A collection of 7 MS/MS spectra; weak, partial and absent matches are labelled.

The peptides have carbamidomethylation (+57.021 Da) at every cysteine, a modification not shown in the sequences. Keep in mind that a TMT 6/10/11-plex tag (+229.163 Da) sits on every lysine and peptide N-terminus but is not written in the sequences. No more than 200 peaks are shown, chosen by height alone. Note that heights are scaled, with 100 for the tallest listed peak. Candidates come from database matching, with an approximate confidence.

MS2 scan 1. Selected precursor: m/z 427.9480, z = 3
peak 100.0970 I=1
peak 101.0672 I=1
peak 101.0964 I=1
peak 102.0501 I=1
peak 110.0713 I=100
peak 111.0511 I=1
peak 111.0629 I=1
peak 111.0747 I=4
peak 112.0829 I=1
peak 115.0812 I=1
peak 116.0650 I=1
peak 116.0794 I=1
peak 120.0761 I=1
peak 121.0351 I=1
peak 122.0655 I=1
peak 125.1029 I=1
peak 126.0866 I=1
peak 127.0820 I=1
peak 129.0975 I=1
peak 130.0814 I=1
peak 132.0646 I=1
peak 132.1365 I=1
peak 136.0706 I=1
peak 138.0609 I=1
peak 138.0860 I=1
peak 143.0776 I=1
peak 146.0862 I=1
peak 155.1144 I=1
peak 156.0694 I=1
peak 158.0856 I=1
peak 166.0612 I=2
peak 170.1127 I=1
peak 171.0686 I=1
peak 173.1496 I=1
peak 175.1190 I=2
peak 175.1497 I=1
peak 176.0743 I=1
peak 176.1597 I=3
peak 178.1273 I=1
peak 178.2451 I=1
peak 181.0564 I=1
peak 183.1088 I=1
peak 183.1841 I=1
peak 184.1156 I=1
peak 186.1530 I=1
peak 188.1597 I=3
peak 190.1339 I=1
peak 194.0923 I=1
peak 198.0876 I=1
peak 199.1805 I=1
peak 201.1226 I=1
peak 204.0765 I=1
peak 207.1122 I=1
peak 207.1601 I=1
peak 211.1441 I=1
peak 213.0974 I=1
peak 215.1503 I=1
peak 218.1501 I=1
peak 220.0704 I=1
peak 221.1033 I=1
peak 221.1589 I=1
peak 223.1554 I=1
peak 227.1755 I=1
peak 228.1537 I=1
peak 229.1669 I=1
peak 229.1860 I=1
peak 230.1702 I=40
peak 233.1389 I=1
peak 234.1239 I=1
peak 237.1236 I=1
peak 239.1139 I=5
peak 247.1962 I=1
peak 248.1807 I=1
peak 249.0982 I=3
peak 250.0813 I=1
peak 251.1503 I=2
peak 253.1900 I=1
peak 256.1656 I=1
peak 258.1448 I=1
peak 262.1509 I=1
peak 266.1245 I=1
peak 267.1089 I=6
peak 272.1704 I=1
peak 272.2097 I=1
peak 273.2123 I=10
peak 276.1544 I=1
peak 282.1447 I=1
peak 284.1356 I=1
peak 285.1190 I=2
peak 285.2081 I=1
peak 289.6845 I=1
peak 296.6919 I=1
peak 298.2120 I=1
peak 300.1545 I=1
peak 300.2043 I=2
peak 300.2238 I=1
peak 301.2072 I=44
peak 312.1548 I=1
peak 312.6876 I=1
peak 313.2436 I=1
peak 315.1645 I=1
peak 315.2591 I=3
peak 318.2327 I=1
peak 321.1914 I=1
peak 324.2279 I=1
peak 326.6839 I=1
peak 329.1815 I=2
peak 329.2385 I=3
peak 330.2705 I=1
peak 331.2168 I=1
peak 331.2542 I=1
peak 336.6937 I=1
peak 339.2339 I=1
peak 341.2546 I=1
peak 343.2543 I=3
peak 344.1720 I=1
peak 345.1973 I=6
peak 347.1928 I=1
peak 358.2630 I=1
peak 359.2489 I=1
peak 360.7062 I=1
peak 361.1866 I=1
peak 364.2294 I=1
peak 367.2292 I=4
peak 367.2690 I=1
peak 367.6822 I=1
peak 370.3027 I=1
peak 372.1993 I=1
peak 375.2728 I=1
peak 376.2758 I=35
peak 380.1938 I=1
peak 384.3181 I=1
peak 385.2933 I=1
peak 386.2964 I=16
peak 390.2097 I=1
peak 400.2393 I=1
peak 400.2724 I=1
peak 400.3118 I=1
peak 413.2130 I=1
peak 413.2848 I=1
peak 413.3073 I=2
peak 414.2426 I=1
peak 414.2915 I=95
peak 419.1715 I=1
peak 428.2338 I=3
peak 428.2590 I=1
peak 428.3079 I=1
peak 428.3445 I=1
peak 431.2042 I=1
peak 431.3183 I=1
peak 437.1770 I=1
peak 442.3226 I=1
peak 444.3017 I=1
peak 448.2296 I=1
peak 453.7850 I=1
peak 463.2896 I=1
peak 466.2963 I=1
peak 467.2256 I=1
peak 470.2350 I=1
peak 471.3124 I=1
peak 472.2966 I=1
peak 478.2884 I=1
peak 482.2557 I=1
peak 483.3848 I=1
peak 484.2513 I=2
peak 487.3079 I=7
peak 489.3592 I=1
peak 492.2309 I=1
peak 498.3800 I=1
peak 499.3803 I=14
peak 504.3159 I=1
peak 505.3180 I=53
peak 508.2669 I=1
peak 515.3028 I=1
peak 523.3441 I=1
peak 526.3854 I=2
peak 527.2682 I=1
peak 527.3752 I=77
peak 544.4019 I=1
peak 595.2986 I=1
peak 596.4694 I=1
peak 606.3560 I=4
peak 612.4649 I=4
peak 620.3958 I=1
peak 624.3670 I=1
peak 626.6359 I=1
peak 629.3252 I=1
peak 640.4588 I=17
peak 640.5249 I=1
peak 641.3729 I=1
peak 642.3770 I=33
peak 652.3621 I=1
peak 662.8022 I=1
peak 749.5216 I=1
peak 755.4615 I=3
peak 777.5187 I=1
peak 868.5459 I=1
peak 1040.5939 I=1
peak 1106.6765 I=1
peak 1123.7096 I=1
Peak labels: 376.28 = y1+ +K | 505.32 = y2+ +E | 642.38 = y3+ +H | 755.46 = y4+ +I | 868.55 = y5+ +L | 301.21 = b1+ +A | 414.29 = b2+ +L | 527.38 = b3+ +L | 640.46 = b4+ +I | 777.52 = b5+ +H | 453.79 = b6++ +E | 358.26 = y1-H2O+ | 359.25 = y1-NH3+ | 487.31 = y2-H2O+ | 624.37 = y3-H2O+ | 312.69 = y3-H2O++ | 273.21 = a1+ | 386.30 = a2+ | 499.38 = a3+ | 612.46 = a4+ | 749.52 = a5+ | 199.18 = internal LL-CO | 223.16 = internal IH-CO | 227.18 = internal LL | 239.11 = internal HE-CO | 249.10 = internal HE-H2O | 251.15 = internal IH | 267.11 = internal HE | 380.19 = internal IHE | 110.07 = imm H | 230.17 = intact tag | 111.07 = imm H isotope
Best candidate: ALLIHEK (99%)
Mods: only the fixed ones
Monoisotopic mass: 1280.8222 Da
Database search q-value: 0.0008

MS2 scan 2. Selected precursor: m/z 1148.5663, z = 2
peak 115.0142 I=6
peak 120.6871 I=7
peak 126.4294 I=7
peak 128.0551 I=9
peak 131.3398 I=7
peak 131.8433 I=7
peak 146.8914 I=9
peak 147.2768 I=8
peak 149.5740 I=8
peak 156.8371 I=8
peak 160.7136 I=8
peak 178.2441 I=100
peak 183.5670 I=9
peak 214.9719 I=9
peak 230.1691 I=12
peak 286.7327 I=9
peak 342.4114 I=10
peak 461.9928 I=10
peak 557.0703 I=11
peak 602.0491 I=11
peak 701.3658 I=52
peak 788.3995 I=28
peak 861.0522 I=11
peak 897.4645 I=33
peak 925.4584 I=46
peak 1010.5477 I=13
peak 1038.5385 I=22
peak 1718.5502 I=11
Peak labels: 701.37 = b4+ | 788.40 = b5+ +S | 925.46 = b6+ +H | 1038.54 = b7+ +L | 897.46 = a6+ | 1010.55 = a7+ | 230.17 = intact tag
Best candidate: ENLDSHLPPSQNTSELNTA (60%)

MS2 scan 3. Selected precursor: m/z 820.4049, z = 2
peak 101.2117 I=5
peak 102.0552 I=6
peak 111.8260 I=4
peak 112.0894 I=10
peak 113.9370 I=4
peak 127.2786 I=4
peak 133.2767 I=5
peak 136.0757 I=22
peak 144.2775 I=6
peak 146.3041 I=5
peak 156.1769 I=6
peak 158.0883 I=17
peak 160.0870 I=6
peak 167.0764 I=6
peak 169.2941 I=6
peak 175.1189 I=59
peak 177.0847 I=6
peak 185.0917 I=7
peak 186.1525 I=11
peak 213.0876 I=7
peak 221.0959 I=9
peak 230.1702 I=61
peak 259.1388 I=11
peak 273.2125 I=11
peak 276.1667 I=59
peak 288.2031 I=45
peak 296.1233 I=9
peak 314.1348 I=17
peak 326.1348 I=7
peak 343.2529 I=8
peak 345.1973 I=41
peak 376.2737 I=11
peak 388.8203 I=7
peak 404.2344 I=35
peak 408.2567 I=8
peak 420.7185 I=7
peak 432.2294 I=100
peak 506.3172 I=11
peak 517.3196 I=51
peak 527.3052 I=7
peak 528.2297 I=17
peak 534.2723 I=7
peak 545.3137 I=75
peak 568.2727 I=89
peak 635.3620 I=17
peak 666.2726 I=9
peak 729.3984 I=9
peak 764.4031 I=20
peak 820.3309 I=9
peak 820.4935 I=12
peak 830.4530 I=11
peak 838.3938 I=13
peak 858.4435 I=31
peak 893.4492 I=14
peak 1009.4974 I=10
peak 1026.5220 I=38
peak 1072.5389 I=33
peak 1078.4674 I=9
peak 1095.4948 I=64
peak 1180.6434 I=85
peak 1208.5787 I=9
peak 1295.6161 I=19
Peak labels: 175.12 = y1+ +R | 276.17 = y2+ +T | 568.27 = y4+ +YE | 1095.49 = y9+ | 1208.58 = y10+ +I | 1295.62 = y11+ +S | 345.20 = b1+ +D | 432.23 = b2+ +S | 545.31 = b3+ +I | 729.40 = b5+ +PS | 858.44 = b6+ +E | 1072.54 = b8+ +VD | 259.14 = y2-NH3+ | 666.27 = y5-NH3+ | 1078.47 = y9-NH3+ | 527.31 = b3-H2O+ | 404.23 = a2+ | 517.32 = a3+ | 185.09 = internal PS | 296.12 = internal PSE-H2O | 314.13 = internal PSE | 528.23 = internal PSEVD | 102.06 = imm E | 136.08 = imm Y | 230.17 = intact tag
Best candidate: DSIPSEVDYETR (99%)
Mods: only the fixed ones
Monoisotopic mass: 1638.7940 Da
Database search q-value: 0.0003

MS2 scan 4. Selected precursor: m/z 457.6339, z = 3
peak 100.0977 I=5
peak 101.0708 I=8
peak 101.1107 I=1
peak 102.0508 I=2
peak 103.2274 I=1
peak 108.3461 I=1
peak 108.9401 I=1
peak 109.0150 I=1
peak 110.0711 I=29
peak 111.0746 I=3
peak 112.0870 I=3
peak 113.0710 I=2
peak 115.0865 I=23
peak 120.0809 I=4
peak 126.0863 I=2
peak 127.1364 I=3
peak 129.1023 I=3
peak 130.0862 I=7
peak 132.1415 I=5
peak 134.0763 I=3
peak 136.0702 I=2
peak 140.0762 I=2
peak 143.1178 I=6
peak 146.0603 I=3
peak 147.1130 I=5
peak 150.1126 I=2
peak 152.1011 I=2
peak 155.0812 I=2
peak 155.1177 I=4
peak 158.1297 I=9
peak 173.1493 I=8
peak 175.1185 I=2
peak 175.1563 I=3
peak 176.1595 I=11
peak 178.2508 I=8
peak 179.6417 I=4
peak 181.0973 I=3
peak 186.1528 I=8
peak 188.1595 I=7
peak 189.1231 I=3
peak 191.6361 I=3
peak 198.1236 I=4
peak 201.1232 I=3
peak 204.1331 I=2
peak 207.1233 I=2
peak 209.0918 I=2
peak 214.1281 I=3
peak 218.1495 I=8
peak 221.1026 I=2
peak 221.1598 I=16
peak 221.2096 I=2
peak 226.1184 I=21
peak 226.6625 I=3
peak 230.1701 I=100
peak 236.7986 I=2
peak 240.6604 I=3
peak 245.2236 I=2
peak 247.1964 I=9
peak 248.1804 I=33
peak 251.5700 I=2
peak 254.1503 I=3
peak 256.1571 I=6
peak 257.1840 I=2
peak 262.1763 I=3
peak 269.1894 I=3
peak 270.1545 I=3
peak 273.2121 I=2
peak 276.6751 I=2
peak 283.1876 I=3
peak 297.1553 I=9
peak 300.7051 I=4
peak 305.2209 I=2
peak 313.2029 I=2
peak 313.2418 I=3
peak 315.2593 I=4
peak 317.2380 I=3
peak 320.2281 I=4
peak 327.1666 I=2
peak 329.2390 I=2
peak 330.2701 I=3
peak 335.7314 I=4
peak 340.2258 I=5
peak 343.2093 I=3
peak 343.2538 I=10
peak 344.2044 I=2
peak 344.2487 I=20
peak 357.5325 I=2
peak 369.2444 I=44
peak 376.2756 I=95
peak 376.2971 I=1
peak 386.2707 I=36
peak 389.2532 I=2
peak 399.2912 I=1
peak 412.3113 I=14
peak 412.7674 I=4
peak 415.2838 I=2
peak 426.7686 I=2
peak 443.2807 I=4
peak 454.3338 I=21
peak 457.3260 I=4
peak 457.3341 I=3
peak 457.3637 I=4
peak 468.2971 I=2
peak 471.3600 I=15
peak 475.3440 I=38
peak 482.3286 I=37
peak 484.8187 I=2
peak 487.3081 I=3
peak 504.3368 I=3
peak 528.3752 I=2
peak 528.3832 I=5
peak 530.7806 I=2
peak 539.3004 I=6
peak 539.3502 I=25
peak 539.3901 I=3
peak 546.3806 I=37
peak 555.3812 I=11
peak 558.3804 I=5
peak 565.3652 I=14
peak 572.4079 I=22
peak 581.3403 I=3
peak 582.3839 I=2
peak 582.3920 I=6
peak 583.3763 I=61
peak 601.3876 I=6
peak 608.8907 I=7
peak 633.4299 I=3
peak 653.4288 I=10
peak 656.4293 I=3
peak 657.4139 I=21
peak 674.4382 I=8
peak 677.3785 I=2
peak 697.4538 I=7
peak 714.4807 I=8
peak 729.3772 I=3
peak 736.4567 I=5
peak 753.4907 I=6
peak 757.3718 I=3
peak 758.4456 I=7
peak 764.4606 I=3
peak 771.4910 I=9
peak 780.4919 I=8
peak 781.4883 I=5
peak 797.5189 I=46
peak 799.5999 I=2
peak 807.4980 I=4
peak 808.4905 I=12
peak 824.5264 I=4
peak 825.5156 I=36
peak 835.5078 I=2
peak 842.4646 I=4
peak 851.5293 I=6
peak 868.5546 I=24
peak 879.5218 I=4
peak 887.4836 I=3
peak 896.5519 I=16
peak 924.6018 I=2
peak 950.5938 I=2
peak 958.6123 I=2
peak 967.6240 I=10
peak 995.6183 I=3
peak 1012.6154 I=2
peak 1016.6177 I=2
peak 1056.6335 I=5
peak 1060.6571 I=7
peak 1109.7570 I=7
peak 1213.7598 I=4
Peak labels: 376.28 = y1+ +K | 475.34 = y2+ +V | 546.38 = y3+ +A | 674.44 = y4+ +Q | 771.49 = y5+ +P | 386.27 = b1+ +R | 300.71 = b3++ +LT | 697.45 = b4+ +P | 825.52 = b5+ +Q | 896.55 = b6+ +A | 995.62 = b7+ +V | 457.33 = y2-H2O+ | 656.43 = y4-H2O+ | 657.41 = y4-NH3+ | 482.33 = b2-NH3+ | 582.39 = b3-H2O+ | 583.38 = b3-NH3+ | 340.23 = b4-H2O++ | 807.50 = b5-H2O+ | 808.49 = b5-NH3+ | 879.52 = b6-NH3+ | 471.36 = a2+ | 572.41 = a3+ | 797.52 = a5+ | 868.55 = a6+ | 967.62 = a7+ | 297.16 = internal PQA | 327.17 = internal TPQ | 101.07 = imm Q | 112.09 = imm R-NH3 | 230.17 = intact tag | 127.14 = reporter ion
Best candidate: RLTPQAVK (99%)
Mods: only the fixed ones
Monoisotopic mass: 1369.8811 Da
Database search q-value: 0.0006

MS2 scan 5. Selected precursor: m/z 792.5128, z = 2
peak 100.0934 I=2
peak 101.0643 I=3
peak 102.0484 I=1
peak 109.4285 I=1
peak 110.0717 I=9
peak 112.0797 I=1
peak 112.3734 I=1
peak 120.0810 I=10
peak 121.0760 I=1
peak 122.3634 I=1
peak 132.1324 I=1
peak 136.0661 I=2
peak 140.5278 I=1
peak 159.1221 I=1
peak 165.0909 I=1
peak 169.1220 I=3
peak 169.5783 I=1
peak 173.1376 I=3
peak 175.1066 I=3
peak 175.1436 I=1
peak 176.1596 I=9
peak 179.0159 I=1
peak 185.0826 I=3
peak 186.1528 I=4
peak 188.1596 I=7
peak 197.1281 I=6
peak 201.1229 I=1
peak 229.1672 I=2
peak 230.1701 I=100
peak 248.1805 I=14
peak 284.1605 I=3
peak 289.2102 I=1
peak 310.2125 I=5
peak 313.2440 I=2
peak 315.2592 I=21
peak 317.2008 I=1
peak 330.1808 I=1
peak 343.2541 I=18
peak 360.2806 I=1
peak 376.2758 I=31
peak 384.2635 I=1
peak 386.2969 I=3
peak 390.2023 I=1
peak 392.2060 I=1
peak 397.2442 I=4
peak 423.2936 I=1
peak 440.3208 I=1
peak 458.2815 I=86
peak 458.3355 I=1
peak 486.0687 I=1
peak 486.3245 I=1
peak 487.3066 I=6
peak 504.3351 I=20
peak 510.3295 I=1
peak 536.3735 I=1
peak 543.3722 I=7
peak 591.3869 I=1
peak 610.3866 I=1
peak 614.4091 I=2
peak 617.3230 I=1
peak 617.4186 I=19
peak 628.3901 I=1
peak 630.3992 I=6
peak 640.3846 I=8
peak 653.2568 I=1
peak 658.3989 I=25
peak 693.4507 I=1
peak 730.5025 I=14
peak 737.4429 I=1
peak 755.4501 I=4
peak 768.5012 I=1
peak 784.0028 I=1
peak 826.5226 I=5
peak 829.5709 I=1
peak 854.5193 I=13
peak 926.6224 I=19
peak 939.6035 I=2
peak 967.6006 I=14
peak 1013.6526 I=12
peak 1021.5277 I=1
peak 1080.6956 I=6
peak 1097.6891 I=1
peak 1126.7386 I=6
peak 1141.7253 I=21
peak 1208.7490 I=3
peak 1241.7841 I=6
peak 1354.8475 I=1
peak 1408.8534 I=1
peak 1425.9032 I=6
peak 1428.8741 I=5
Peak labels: 376.28 = y1+ +K | 504.34 = y2+ +Q | 617.42 = y3+ +L | 730.50 = y4+ +L | 829.57 = y5+ +V | 926.62 = y6+ +P | 1013.65 = y7+ +S | 1126.74 = y8+ +I | 343.25 = b1+ +I | 458.28 = b2+ +D | 658.40 = b4+ +IS | 755.45 = b5+ +P | 854.52 = b6+ +V | 967.60 = b7+ +L | 1080.70 = b8+ +L | 1208.75 = b9+ +Q | 486.32 = y2-H2O+ | 487.31 = y2-NH3+ | 640.38 = b4-H2O+ | 737.44 = b5-H2O+ | 315.26 = a1+ | 543.37 = a3+ | 630.40 = a4+ | 826.52 = a6+ | 939.60 = a7+ | 784.00 = p-NH3++ | 197.13 = internal PV | 201.12 = internal IS | 284.16 = internal SPV | 310.21 = internal PVL | 397.24 = internal ISPV | 423.29 = internal PVLL | 230.17 = intact tag
Best candidate: IDISPVLLQK (99%)
Mods: only the fixed ones
Monoisotopic mass: 1583.0064 Da
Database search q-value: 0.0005

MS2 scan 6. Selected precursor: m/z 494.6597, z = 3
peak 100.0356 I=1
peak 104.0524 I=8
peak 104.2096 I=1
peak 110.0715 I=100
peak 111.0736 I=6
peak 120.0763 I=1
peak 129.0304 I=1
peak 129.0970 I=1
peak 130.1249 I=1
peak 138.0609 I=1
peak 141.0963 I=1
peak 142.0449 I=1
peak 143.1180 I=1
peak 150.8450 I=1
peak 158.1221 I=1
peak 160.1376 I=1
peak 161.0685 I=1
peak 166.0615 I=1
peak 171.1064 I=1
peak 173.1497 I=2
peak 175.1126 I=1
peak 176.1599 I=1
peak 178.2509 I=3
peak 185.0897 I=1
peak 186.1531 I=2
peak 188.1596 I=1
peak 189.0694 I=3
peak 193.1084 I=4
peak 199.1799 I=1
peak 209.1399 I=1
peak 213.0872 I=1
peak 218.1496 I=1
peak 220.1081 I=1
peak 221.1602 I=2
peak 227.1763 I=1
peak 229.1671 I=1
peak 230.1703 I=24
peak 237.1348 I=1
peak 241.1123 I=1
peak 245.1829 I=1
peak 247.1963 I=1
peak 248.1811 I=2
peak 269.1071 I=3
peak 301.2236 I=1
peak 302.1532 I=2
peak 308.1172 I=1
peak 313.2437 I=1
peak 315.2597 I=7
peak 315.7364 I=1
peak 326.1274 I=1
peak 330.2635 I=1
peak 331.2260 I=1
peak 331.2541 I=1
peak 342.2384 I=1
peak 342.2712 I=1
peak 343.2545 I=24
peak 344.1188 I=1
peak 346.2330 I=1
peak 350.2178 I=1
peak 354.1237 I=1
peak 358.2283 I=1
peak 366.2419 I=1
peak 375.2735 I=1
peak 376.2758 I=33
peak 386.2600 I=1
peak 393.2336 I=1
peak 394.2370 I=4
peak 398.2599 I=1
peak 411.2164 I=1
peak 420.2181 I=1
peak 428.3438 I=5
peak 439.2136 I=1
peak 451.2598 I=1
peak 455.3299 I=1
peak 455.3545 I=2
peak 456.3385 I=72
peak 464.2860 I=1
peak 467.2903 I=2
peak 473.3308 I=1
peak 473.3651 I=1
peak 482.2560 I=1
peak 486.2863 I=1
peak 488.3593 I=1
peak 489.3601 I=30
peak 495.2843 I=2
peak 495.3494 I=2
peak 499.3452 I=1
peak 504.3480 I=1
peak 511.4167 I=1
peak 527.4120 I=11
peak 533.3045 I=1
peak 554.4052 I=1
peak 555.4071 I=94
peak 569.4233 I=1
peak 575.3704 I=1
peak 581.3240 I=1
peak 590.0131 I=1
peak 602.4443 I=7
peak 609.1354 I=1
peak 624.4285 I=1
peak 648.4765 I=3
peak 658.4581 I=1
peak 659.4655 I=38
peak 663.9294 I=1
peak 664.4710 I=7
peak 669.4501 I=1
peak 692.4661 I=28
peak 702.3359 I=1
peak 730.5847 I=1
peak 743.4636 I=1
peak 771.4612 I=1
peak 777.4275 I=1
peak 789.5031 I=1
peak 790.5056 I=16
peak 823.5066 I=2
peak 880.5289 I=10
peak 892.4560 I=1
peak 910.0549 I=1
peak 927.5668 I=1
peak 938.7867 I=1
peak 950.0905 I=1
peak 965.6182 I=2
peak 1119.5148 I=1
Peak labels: 376.28 = y1+ +K | 489.36 = y2+ +L | 245.18 = y2++ | 602.44 = y3+ +L | 659.47 = y4+ +G | 790.51 = y5+ +M | 927.57 = y6+ +H | 464.29 = y6++ | 343.25 = b1+ +L | 456.34 = b2+ +L | 555.41 = b3+ +V | 692.47 = b4+ +H | 823.51 = b5+ +M | 880.53 = b6+ +G | 315.26 = a1+ | 428.34 = a2+ | 527.41 = a3+ | 664.47 = a4+ | 189.07 = internal MG | 199.18 = internal LL-CO | 209.14 = internal VH-CO | 227.18 = internal LL | 237.13 = internal VH | 241.11 = internal HM-CO | 269.11 = internal HM | 302.15 = internal MGL | 326.13 = internal HMG | 350.22 = internal LVH | 439.21 = internal HMGL | 104.05 = imm M | 110.07 = imm H | 230.17 = intact tag | 111.07 = imm H isotope
Best candidate: LLVHMGLLK (99%)
Mods: only the fixed ones
Monoisotopic mass: 1480.9569 Da
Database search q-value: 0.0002

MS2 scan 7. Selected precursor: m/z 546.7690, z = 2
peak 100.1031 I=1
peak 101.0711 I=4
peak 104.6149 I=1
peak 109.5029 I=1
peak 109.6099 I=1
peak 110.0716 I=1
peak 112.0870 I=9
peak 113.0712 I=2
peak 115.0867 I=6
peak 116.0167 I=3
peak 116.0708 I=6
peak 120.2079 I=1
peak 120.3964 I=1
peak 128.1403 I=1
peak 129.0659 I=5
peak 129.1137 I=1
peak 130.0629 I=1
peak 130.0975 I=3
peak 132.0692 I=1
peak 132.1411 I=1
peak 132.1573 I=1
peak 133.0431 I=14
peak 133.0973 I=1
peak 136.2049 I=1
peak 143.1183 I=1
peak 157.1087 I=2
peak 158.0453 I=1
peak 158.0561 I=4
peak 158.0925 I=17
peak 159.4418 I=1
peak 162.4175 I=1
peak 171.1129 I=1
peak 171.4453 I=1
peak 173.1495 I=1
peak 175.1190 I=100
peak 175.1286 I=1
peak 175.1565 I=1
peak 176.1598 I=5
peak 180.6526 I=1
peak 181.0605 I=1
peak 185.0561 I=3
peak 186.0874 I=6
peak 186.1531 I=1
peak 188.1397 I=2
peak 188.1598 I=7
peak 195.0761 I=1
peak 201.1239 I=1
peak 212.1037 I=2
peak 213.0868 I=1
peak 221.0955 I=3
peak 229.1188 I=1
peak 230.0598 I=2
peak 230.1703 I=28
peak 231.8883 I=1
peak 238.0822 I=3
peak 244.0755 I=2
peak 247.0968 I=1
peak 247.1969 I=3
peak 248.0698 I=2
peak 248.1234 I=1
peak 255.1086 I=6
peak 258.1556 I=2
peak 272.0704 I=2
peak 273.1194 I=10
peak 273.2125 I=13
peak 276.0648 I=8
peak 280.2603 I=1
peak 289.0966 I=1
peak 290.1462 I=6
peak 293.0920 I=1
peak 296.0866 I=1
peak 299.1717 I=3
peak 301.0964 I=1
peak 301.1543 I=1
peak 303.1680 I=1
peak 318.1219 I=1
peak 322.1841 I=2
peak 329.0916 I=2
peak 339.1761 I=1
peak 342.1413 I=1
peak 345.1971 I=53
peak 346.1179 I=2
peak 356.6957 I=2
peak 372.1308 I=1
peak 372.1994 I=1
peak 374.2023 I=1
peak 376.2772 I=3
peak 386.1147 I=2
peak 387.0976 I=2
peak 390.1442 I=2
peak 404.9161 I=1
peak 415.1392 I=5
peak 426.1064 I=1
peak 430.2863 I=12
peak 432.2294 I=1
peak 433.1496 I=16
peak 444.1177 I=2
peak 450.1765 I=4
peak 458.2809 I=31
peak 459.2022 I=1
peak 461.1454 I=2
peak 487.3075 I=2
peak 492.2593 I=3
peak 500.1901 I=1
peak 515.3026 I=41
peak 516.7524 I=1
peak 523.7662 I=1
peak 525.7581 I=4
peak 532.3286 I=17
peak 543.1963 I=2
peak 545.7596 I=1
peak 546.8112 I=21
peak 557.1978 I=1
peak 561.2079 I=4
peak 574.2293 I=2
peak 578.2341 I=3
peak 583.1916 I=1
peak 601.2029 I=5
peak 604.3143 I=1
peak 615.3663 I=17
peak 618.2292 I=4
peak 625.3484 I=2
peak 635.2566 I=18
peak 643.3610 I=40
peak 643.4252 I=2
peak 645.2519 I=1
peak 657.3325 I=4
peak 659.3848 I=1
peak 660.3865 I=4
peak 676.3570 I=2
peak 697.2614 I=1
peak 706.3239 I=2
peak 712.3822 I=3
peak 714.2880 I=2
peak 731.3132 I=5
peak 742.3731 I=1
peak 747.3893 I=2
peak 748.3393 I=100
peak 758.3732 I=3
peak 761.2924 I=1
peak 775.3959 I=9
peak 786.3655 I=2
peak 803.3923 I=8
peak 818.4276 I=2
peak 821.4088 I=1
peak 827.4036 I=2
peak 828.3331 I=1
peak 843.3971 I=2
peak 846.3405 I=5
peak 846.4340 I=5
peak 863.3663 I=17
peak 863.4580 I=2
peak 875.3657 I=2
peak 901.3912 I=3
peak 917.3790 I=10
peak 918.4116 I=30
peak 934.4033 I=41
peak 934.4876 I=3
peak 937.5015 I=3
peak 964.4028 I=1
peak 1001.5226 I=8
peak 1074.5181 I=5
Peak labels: 175.12 = y1+ +R | 290.15 = y2+ +D | 450.18 = y3+ +C | 578.23 = y4+ +Q | 635.26 = y5+ +G | 748.34 = y6+ +L | 345.20 = b1+ +D | 458.28 = b2+ +L | 515.30 = b3+ +G | 643.36 = b4+ +Q | 803.39 = b5+ +C | 918.41 = b6+ +D | 157.11 = y1-H2O+ | 158.09 = y1-NH3+ | 273.12 = y2-NH3+ | 433.15 = y3-NH3+ | 561.21 = y4-NH3+ | 618.23 = y5-NH3+ | 731.31 = y6-NH3+ | 625.35 = b4-H2O+ | 786.37 = b5-NH3+ | 901.39 = b6-NH3+ | 430.29 = a2+ | 487.31 = a3+ | 615.37 = a4+ | 775.40 = a5+ | 143.12 = internal LG-CO | 171.11 = internal LG | 186.09 = internal GQ | 248.07 = internal CD-CO | 276.06 = internal CD | 289.10 = internal QC | 299.17 = internal LGQ | 346.12 = internal GQC | 459.20 = internal LGQC | 461.15 = internal GQCD | 101.07 = imm Q | 112.09 = imm R-NH3 | 129.11 = imm R | 133.04 = imm C(cam) | 230.17 = intact tag | 128.14 = reporter ion
Best candidate: DLGQCDR (99%)
Mods: only the fixed ones
Monoisotopic mass: 1091.5232 Da
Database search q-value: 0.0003

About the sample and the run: Origin (species): Homo sapiens. The study measures time-resolved protein secretion of the hepatocyte cell lines HepG2 and HepaRG after acute-phase stimulation with IL1b or IL6, using short serum-free collection windows over several days. It also tests ADAM and matrix metalloprotease inhibitors, such as TAPI-0, for their effect on cell surface shedding. Samples were multiplexed with TMT labels. Proteins were proteolysed with trypsin. The measurements were made on Q Exactive.